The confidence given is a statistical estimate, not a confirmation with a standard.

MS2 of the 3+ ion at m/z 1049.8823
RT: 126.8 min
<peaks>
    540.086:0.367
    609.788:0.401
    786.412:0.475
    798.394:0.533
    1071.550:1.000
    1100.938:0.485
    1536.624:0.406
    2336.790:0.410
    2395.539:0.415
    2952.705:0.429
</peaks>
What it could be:
- FFFQMSHPIPSYLIALAIGDLASAEVGPR | 0.60
- anything else | 0.40
Measured neutral mass: 3146.625 Da
Annotated peaks:
1071.55  y11
798.39  b13 2+
786.41  y8

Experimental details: The sample comes from Mus musculus. Enzymatic digestion was performed using trypsin. Setup: Orbitrap Exploris 480, HCD.